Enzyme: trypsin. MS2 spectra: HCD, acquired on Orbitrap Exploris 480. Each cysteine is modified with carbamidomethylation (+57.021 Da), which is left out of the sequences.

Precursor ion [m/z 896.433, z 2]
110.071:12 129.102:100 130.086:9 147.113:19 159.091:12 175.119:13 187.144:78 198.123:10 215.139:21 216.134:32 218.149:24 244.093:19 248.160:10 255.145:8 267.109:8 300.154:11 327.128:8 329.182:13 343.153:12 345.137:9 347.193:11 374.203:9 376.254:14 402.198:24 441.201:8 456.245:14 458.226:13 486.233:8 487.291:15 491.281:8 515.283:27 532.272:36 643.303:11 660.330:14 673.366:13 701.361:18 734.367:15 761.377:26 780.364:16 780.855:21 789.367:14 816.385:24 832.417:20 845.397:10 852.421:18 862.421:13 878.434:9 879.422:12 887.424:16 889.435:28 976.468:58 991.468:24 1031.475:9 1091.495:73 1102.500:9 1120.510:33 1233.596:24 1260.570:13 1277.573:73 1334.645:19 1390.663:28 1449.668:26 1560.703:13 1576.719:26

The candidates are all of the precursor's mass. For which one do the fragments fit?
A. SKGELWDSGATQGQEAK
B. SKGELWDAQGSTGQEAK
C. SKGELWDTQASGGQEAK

Option A. The b and y ion matches total 19 for A, 16 for B and 15 for C.

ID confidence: 90%
Ions assigned:
y1 147.113
y2 218.149
y3 347.193
y5 532.272
y6 660.330
y7 761.377
y8 832.417
y9 889.435
y10 976.468
y11 1091.495
y12 1277.573
y13 1390.663
y15 1576.719
b2 216.134
b4 402.198
b5 515.283
b6 701.361
b7 816.385
b10 1031.475
y1-H2O 129.102
y1-NH3 130.086
y3-H2O 329.182
y4-NH3 458.226
y6-NH3 643.303
b2-H2O 198.123
b3-H2O 255.145
a4 374.203
a6 673.366
precursor-H2O++ 887.424
int(GEL) 300.154
int(GELW) 486.233
immonium W 159.091